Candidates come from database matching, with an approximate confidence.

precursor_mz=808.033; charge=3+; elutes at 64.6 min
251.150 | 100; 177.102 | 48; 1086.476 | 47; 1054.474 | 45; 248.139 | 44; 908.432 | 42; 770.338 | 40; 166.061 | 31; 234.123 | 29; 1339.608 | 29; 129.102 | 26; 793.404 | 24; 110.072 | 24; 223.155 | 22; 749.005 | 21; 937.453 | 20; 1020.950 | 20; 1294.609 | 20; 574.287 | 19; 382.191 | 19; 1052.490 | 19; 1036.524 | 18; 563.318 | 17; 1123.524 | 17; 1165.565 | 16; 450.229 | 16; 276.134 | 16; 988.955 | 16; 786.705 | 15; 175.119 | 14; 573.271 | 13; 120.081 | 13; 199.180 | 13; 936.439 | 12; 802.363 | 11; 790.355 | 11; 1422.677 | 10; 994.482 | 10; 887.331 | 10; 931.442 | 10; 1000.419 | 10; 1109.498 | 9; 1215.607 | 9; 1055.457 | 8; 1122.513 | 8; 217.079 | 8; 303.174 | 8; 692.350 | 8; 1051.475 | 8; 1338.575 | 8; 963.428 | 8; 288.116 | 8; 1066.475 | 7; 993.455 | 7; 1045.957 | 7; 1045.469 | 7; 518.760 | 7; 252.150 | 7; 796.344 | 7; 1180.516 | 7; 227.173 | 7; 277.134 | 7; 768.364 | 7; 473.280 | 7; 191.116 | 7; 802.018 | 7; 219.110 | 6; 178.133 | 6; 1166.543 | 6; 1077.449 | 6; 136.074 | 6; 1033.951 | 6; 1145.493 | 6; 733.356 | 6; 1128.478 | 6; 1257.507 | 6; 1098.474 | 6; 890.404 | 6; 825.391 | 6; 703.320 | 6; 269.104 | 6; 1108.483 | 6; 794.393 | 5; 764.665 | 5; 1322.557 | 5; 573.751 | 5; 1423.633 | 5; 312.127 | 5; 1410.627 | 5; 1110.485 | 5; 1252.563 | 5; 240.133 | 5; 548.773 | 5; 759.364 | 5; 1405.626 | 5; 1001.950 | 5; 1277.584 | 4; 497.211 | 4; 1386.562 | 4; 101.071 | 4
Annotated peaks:
immonium Q: 101.071
immonium H: 110.072
y1: 175.119
internal-DT: 217.079
a2: 223.155
b2: 251.150
internal-HM: 269.104
b3: 382.191
y4: 450.229
b4: 497.211
y9++: 518.760
y5: 563.318
y10-H2O++: 574.287
y6: 692.350
y12-NH3++: 703.320
y13-H2O++: 759.364
y19+++: 770.338
y7: 793.404
prec-H2O+++: 802.018
prec-NH3+++: 802.363
y14++: 825.391
b7: 887.331
y8-H2O: 890.404
y8: 908.432
y16-CH4SO++: 931.442
y16++: 963.428
y17-CH4SO++: 988.955
b8: 1000.419
y17++: 1020.950
y9: 1036.524
y18-CH4SO++: 1054.474
y18-H2O++: 1077.449
y18++: 1086.476
b9-H2O: 1110.485
b9: 1128.478
y10: 1165.565
b10: 1257.507
y11-NH3: 1277.584
y11: 1294.609
b11-CH4SO: 1322.557
b11: 1386.562
y12-NH3: 1405.626
y12: 1422.677
Top candidate: LHMDM[+15.9949]ENLQEEKDTEISSTR
Estimated probability: 0.99
Chemical formula: C97H160N28O40S2
Matched intensity: 52%
Cleavages seen: 16 of 19
Source protein: Sarcolemmal membrane-associated protein (Slmap, Q3URD3)
Organism: Mus musculus
Neutral mass: 2421.077 Da

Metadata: Species of origin: Mus musculus. Experimental condition: genotype: wild type; material: bladder; extract: integral membrane fraction (carbonate-extracted); time: adult. The protease here was trypsin.